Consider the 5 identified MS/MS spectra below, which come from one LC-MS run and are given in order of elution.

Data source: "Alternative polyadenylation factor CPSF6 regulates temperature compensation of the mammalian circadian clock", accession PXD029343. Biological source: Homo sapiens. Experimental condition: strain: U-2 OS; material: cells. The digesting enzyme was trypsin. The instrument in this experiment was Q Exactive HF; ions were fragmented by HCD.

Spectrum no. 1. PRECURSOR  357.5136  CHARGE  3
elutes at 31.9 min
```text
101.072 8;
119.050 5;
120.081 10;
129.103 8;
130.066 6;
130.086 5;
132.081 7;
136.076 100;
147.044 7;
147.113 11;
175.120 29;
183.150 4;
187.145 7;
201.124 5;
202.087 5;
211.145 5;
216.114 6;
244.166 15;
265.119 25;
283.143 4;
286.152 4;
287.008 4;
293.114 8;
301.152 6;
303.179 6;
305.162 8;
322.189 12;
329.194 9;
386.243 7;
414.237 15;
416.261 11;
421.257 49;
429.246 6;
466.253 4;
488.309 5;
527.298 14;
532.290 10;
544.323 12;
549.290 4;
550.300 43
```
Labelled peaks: y1 +R = 175.12, y3 +PG = 329.19, y4 +H = 466.25, y5-CH4SO = 549.29, a2 = 216.11
Peptide candidates: {"GWTLM(+15.99)HPGR": "90%"}
Formula: C47H71N15O12S
Error: +5.8 ppm
Cleavages seen: 3 of 8
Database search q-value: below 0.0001
Species: Homo sapiens

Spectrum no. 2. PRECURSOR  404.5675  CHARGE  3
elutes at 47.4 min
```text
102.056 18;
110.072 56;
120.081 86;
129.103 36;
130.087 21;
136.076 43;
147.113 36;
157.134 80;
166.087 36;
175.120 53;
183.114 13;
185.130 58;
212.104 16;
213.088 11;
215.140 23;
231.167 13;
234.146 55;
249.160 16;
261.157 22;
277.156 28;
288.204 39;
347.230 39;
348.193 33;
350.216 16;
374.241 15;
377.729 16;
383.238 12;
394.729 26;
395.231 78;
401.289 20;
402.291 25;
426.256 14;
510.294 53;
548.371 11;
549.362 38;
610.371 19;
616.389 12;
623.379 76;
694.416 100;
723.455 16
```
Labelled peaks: y1 +K = 147.11, y2 +N = 261.16, y3 +L = 374.24, y5 +VH = 610.37, y6 +L = 723.46, y1-H2O = 129.10, y1-NH3 = 130.09, b2-CH4SO = 183.11, precursor-CH4SO+++ = 383.24, immonium E = 102.06, immonium H = 110.07
Peptide candidates: {"VM(+15.99)ELLVHLNK": "90%"}
Formula: C54H94N14O15S
Error: +5.2 ppm
Cleavages seen: 5 of 9
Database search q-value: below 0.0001
Species: Homo sapiens

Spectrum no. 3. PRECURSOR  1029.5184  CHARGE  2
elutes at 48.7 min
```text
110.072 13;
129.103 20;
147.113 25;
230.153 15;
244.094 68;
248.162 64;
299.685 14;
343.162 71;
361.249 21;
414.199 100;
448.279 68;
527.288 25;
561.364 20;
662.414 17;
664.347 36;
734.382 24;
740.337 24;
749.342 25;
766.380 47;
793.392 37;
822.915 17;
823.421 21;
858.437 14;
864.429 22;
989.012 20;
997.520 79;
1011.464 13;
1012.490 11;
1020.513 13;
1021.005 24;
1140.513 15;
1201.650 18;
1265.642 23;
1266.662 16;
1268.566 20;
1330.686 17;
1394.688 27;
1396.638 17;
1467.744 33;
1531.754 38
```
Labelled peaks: y1 +K = 147.11, y2 +T = 248.16, y3 +I = 361.25, y4 +S = 448.28, y5 +I = 561.36, y6 +T = 662.41, y11 = 1265.64, y12 +E = 1394.69, y13 +H = 1531.75, y13++ = 766.38, y14++ +I = 822.92, y15++ +A = 858.44, b2 +DQ = 244.09, b3 +V = 343.16, b4 +A = 414.20, b5 +I = 527.29, b6 +H = 664.35, b7 +E = 793.39, b8 +A = 864.43, b9 +M(+15.99) = 1011.46, b10 +E = 1140.51, b11 +Q = 1268.57, b12 +Q = 1396.64, b13++ +T = 749.34, y1-H2O = 129.10, y2-H2O = 230.15, y11-CH4SO = 1201.65, y12-CH4SO = 1330.69, y13-CH4SO++ = 734.38, b13-H2O++ = 740.34, precursor-CH4SO++ = 997.52, precursor-H2O++ = 1020.51, precursor-NH3++ = 1021.01, immonium H = 110.07, y14++ 13C = 823.42
Peptide candidates: {"DQVAIHEAM(+15.99)EQQTISITK": "99%"}
Formula: C86H144N24O32S
Error: +6.0 ppm
Cleavages seen: 16 of 17
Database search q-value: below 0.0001
Species: Homo sapiens

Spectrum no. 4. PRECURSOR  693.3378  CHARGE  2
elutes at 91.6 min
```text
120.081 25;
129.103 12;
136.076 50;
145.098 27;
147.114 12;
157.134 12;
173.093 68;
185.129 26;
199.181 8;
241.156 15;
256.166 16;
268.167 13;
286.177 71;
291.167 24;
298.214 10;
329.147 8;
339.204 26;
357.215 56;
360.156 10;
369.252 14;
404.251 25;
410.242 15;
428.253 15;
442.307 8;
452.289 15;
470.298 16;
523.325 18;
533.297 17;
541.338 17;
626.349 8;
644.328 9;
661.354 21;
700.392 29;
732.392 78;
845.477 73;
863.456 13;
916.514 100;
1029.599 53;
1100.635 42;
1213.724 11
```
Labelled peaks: y1 +K = 147.11, y6 = 700.39, y7 +Y = 863.46, b3 +(-17.03)-QFT = 360.16, y1-H2O = 129.10, immonium F = 120.08, immonium Y = 136.08
Peptide candidates: {"(-17.03)-QFTYYPLVEDK": "90%"}
Formula: C67H92N12O20
Error: +4.3 ppm
Cleavages seen: 4 of 10
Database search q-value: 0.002
Species: Homo sapiens
Further peaks fit a co-eluting peptide: TALALAIAQELGSK [z=2] - b2 = 173.09, b3 = 286.18, y3 = 291.17, b4 = 357.22, y4 = 404.25, b5 = 470.30, b6 = 541.34, y6 = 661.35, y7 = 732.39, y8 = 845.48, y9 = 916.51, y10 = 1029.60, y11 = 1100.64

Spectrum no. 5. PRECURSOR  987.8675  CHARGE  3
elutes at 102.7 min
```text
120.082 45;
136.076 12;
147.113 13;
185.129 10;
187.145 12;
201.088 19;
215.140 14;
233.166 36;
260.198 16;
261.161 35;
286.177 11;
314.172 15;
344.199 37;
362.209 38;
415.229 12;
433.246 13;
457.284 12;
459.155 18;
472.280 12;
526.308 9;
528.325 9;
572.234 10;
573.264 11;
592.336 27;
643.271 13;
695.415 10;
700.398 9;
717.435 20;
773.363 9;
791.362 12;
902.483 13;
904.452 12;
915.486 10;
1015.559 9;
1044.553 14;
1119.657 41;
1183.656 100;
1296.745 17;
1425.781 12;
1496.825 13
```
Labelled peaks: y1 +K = 147.11, y2 +L = 260.20, y8 = 902.48, y9 +I = 1015.56, y11 +PA = 1183.66, y11++ = 592.34, y12 +L = 1296.75, y13 +E = 1425.78, y14 +A = 1496.83, b2 +LF = 261.16, b3 +T = 362.21, y4-NH3++ = 215.14, y11-CH4SO = 1119.66, b3-H2O = 344.20, b4-H2O = 457.28, b5-H2O = 528.33, a2 = 233.17, int LA = 185.13, int AE = 201.09, int TLA = 286.18, int LAE = 314.17, int FTLA = 433.25, immonium F = 120.08
Peptide candidates: {"LFTLAESLGGFESLAELPAIM(+15.99)THASVLK": "90%"}
Formula: C135H217N31O41S
Error: +8.0 ppm
Cleavages seen: 10 of 27
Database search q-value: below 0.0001
Species: Homo sapiens